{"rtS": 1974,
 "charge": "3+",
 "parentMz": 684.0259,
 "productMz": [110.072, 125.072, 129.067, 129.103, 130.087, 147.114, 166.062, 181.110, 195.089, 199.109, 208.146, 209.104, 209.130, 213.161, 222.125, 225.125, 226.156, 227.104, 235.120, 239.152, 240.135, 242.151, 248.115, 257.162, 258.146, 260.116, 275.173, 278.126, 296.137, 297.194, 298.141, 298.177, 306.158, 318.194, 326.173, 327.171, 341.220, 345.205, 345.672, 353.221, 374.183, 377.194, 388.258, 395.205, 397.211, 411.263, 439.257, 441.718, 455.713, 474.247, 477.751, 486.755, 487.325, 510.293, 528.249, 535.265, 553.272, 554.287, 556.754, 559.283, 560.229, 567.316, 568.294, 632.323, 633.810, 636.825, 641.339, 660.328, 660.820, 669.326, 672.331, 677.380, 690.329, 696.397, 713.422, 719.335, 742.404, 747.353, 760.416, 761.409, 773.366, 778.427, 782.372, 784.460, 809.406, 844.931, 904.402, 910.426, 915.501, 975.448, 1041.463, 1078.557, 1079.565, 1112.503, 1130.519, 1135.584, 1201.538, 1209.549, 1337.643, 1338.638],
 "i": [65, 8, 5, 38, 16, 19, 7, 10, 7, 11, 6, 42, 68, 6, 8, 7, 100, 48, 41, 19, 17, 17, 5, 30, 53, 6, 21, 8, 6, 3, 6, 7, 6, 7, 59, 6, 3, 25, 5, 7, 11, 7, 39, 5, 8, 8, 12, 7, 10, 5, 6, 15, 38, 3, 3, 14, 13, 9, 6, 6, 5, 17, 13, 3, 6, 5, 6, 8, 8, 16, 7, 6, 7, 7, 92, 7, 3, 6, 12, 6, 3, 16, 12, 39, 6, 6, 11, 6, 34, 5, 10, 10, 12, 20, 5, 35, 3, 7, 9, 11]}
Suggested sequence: KPHASVGTHGYMAPEVLQK
Match probability: 0.99
Elemental formula: C91H144N26O26S | Theoretical neutral mass: 2049.0466 Da | Error: +4.5 ppm | Precursor neutral mass: 2049.056 Da | Stretches of unproven order: K1-P2, H3-G7, H9-G10, P14-E15
What each peak is: 147.114 -> y(1), 275.173 -> y(2), 388.258 -> y(3), 487.325 -> y(4), 713.422 -> y(6), 784.460 -> y(7), 915.501 -> y(8), 1078.557 -> y(9), 636.825 -> y(11) 2+, 226.156 -> b(2), 677.380 -> b(7), 778.427 -> b(8), 486.755 -> b(10) 2+, 1135.584 -> b(11), 568.294 -> b(11) 2+, 633.810 -> b(12) 2+, 1337.643 -> b(13), 669.326 -> b(13) 2+, 782.372 -> b(15) 2+, 129.103 -> y(1)-H2O, 130.087 -> y(1)-NH3, 257.162 -> y(2)-H2O, 258.146 -> y(2)-NH3, 696.397 -> y(6)-NH3, 208.146 -> b(2)-H2O, 209.130 -> b(2)-NH3, 345.205 -> b(3)-H2O, 760.416 -> b(8)-H2O, 761.409 -> b(8)-NH3, 477.751 -> b(10)-H2O 2+, 559.283 -> b(11)-H2O 2+, 660.328 -> b(13)-H2O 2+, 660.820 -> b(13)-NH3 2+, 773.366 -> b(15)-H2O 2+, 181.110 -> int(HA-CO), 195.089 -> int(HG), 199.109 -> int(PE-CO), 209.104 -> int(HA), 213.161 -> int(VL), 227.104 -> int(PE), 235.120 -> int(PH), 242.151 -> int(LQ), 278.126 -> int(HAS-H2O), 296.137 -> int(HAS), 298.141 -> int(APE), 306.158 -> int(PHA), 326.173 -> int(PEV), 341.220 -> int(VLQ), 395.205 -> int(HASV), 397.211 -> int(APEV), 439.257 -> int(PEVL), 567.316 -> int(PEVLQ), 110.072 -> immonium H, 1079.565 -> y(9) iso1, 1338.638 -> b(13) iso1

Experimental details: The sample was taken from Homo sapiens. Digest: trypsin. How were the ions fragmented? By HCD.